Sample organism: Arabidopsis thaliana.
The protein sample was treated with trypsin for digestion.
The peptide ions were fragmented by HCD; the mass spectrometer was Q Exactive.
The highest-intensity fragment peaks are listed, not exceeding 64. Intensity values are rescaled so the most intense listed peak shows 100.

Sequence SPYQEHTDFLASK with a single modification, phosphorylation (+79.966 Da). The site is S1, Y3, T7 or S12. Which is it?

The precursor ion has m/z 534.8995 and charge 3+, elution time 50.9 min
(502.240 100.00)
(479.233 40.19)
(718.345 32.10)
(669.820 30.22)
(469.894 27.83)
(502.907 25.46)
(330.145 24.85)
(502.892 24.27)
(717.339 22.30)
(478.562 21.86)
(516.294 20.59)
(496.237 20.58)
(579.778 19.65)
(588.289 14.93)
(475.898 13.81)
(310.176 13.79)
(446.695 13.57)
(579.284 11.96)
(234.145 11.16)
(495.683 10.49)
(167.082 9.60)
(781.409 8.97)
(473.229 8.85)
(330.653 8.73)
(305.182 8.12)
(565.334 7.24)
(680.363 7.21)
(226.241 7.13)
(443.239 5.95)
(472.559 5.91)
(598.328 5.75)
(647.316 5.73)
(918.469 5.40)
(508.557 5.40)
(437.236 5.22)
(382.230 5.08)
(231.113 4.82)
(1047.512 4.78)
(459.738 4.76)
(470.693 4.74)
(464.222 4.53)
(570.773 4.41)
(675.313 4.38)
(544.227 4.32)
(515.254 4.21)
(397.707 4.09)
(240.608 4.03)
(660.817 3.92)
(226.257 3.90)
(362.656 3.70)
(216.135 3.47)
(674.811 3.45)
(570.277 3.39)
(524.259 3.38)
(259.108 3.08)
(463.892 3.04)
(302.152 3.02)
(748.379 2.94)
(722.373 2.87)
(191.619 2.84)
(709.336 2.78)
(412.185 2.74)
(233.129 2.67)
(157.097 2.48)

ion(s): y_11++ at 669.820 and y_12++ at 718.345 | fits: S1 | does not fit: Y3. y_10++ at 588.289, y_11++ at 669.820 and y_12++ at 718.345 will fit S1 but will not fit T7. A fit to y_10++ at 588.289, y_11++ at 669.820 and y_12++ at 718.345 is obtained with S1 and not with S12. So it is S1: S(+79.97)PYQEHTDFLASK.

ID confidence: 0.99
Fragment ions:
234.145 y_2
305.182 y_3
565.334 y_5
680.363 y_6
781.409 y_7
918.469 y_8
459.738 y_8++
1047.512 y_9
524.259 y_9++
588.289 y_10++
669.820 y_11++
718.345 y_12++
479.233 y_12+++
216.135 y_2-H2O
515.254 y_9-H2O++
579.284 y_10-H2O++
579.778 y_10-NH3++
660.817 y_11-H2O++
709.336 y_12-H2O++
167.082 b_2-H3PO4
330.145 b_3-H3PO4
362.656 b_6-H3PO4++
470.693 b_8-H3PO4++
544.227 b_9-H3PO4++
502.240 p-H3PO4+++